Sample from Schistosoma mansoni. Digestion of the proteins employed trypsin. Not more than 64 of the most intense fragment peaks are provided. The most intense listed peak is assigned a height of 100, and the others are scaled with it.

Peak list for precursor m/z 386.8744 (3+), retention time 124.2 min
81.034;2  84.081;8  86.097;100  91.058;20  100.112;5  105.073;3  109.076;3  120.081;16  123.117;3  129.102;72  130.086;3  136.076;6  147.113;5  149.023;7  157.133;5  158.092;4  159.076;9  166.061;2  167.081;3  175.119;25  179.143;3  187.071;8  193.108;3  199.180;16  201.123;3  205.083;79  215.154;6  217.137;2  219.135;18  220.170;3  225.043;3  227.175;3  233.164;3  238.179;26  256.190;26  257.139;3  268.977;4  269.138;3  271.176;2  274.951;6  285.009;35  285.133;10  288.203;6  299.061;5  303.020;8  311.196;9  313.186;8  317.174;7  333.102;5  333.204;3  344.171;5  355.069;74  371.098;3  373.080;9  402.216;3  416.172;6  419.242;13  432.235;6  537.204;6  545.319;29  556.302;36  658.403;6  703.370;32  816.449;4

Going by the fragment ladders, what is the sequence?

At charge 3+, a precursor m/z of 386.8744 gives a neutral mass of 1157.601 Da.

y ladder (C-terminus first), start = water + proton (19.018):
y1 175.119: +156.101 = R
y2 288.203: +113.084 = L/I
y3 419.242: +131.039 = M
y4 556.302: +137.060 = H
y5 703.370: +147.068 = F
y6 816.449: +113.079 = L/I
From the final y ion to the full peptide (MH+): 342.16 = unidentified residues

From these steps alone: [gap 342.16]LFHMLR. Leu and Ile weigh the same, so both are written L.

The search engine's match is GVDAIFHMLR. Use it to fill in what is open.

342.16 Da is GVDA, whose residues add up to 342.154.
Calculated mass 1157.602 Da; observed 1157.601 Da.

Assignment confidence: 99%
Peak assignments:
86.097: imm(L/I)
120.081: imm(F)
129.102: a2
158.092: y1-NH3
175.119: y1
271.176: y2-NH3
288.203: y2
402.216: y3-NH3
416.172: internal FHM
419.242: y3
556.302: y4
703.370: y5
816.449: y6